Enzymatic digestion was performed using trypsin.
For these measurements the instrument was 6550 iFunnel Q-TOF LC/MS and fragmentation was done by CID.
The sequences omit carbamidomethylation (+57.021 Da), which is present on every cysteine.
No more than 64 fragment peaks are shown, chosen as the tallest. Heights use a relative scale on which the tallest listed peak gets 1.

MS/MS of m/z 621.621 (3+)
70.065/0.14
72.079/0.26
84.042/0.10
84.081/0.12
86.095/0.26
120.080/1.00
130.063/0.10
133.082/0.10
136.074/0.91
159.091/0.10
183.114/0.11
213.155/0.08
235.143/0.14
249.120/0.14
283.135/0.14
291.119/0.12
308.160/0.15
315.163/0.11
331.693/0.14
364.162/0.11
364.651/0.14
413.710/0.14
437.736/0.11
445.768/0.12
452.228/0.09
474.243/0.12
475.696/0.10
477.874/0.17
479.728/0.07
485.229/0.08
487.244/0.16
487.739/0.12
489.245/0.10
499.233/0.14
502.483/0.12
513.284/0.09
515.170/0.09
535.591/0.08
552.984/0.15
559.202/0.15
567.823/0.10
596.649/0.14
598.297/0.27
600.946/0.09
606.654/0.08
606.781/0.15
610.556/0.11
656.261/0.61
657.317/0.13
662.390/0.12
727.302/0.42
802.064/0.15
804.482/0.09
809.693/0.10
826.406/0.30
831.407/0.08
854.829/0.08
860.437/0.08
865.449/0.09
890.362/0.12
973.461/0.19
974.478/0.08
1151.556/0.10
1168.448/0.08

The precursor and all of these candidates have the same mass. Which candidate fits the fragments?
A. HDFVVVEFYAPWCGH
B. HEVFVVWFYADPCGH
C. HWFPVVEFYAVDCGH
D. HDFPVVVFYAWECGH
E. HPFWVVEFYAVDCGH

The answer is A.

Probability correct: 0.99
Assignments:
70.065	imm(P)
72.079	imm(V)
120.080	imm(F)
136.074	imm(Y)
159.091	imm(W)
413.710	b7^2
487.244	b8^2
499.233	b4
559.202	y4
598.297	b5
656.261	y5
727.302	y6
826.406	b7
890.362	y7
973.461	b8